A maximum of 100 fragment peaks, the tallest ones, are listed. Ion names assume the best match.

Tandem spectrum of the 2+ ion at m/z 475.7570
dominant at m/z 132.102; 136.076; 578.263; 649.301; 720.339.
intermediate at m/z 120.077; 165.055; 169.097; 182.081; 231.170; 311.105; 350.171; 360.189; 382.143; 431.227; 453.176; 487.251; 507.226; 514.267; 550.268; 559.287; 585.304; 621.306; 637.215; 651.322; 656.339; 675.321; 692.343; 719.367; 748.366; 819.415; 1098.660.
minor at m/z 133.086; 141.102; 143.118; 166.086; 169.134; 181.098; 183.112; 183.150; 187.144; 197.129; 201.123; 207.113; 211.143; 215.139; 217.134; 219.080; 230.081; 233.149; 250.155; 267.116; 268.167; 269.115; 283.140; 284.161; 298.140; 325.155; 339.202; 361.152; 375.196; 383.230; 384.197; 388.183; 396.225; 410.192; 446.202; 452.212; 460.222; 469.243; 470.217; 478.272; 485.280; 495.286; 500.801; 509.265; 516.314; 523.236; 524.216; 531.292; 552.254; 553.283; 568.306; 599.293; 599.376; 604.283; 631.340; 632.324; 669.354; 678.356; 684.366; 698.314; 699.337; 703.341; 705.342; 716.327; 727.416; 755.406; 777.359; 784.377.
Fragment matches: 132.102 = y1, 136.076 = imm(Y), 141.102 = a2, 169.097 = b2, 169.134 = int(PV-CO), 197.129 = int(PV), 219.080 = int(M[Oxidation]A), 231.170 = y2, 250.155 = b3-H2O, 268.167 = b3, 311.105 = int(YM[Oxidation]), 360.189 = int(PVY), 382.143 = int(YM[Oxidation]A), 431.227 = b4, 507.226 = int(PVYM[Oxidation]), 514.267 = b5-CH4SO, 550.268 = a5, 578.263 = b5, 585.304 = b6-CH4SO, 621.306 = a6, 649.301 = b6, 656.339 = b7-CH4SO, 692.343 = a7, 720.339 = b7, 755.406 = b8-CH4SO, 819.415 = b8
Peptide candidates:
1. APVYM[Oxidation]AAVL [likely]
2. APVYM[Oxidation]AAVI [long shot]
I/L variants: identical fragment masses.
Precursor neutral mass: 949.499 Da

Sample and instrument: The origin of the sample is Homo sapiens. The peptides went into the measurement without being digested by a protease. The mass spectrometer used for acquisition was Q Exactive.